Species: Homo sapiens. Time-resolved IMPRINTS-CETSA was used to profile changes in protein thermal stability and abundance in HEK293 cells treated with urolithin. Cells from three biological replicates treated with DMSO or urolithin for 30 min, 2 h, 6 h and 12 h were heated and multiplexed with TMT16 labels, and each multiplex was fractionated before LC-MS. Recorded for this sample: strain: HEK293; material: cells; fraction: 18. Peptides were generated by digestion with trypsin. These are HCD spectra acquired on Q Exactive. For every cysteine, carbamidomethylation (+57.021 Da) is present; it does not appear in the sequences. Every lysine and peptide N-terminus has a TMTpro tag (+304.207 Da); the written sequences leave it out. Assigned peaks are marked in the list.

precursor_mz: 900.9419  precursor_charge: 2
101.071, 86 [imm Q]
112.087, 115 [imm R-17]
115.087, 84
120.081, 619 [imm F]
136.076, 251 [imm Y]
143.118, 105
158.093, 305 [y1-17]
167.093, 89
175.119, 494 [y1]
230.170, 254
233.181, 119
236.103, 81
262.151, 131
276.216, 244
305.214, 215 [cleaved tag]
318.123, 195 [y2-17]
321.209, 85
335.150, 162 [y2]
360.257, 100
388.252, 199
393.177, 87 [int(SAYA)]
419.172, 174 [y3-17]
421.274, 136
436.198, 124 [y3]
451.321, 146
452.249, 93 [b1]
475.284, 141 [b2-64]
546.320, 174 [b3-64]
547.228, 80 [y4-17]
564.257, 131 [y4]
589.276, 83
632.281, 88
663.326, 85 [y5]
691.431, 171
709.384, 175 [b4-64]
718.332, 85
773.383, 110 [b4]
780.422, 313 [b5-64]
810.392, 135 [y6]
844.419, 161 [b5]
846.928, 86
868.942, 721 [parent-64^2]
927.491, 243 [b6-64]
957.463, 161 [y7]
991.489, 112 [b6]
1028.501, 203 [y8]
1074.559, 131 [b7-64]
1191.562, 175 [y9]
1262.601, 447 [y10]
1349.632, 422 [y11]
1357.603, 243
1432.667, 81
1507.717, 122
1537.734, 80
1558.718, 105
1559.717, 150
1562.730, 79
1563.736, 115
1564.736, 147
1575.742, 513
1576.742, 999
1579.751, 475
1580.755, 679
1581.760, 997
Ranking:
* M(ox)SAYAFFVQTCR (0.99)
Precursor error: +1.8 ppm | Share of listed intensity explained: 50% | Protein's organism: Homo sapiens | Order taken from the database: none